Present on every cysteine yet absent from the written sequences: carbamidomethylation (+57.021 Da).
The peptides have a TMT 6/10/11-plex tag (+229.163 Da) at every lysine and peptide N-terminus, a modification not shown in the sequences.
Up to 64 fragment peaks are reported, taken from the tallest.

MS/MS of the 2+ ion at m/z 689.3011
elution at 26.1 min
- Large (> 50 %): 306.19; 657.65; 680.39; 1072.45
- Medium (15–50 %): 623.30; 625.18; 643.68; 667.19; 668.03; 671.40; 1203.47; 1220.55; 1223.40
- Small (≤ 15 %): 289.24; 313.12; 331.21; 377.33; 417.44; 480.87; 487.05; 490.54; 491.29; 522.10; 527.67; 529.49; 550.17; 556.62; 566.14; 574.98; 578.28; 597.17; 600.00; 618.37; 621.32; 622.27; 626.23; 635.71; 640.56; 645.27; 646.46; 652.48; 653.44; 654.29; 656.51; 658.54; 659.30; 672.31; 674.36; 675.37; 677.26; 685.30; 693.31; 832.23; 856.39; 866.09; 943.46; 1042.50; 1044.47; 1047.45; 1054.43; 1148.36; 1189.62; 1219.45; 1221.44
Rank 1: TCSDYSEMR
Confidence in the match: very high
Formula: C52[13C]4H89N14[15N]O21S2; Error: -2.0 ppm; Cleavages seen: 8 of 8; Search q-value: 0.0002; Protein match: Disks large homolog 5 (DLG5, Q8TDM6); Location: 1239-1247; Protein's organism: Homo sapiens; Order not shown by the fragments: none
Fragment ions: b7 at 1072.45; y2 at 306.19; prec-H2O++ at 680.39; b8 at 1203.47; b7-H2O at 1054.43; b5 at 856.39; y8 at 1047.45; b4 at 693.31; y5 at 685.30; b4-H2O at 675.37; b1 at 331.21; b3 at 578.28; a7 at 1044.47; b2 at 491.29; b6 at 943.46; y4 at 522.10

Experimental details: The biological material was derived from Homo sapiens. Conditions of this sample: fraction: 5. Cleaved with trypsin. The fragmentation method was CID, and the measurements were made on Orbitrap Fusion Lumos. The fragment scans are low resolution (about ±0.5 m/z).